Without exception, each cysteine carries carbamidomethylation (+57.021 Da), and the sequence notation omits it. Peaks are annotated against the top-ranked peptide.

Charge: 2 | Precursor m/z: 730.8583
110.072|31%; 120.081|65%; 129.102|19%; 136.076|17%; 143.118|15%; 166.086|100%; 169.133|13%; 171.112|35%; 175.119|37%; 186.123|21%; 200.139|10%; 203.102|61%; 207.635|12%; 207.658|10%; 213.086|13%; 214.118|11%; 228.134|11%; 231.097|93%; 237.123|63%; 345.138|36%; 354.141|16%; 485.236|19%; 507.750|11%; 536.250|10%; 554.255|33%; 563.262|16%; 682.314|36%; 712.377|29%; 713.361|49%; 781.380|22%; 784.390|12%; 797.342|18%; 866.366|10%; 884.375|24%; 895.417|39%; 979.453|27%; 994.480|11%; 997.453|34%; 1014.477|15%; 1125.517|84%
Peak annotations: imm(H) (110.072), imm(F) (120.081), internal VA-CO (143.118), y1+ (166.086), internal VA (171.112), internal NV-CO (186.123), internal QV-CO (200.139), a2+ (203.102), b2-H2O+ (213.086), internal NV (214.118), internal QV (228.134), b2+ (231.097), y2+ (237.123), b3+ (345.138), internal SEH (354.141), b10-H2O++ (554.255), b10++ (563.262), y7-NH3+ (784.390), b7+ (797.342), b8-H2O+ (866.366), b8+ (884.375), b9-H2O+ (979.453), b9+ (997.453), b10+ (1125.517)
Top candidate: TENVSEHSLQVAF
Probability: 99%
Alternatives: -
Formula: C63H97N17O23
Calculated monoisotopic mass: 1459.6943 Da
Intensity explained: 71%
Precursor neutral mass: 1459.702 Da
Peptide ends: one end was not made by the enzyme
Order not fixed by the main ion series: T1-E2, V4-H7

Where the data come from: Digest: trypsin. How were the spectra acquired? On Q Exactive, using HCD.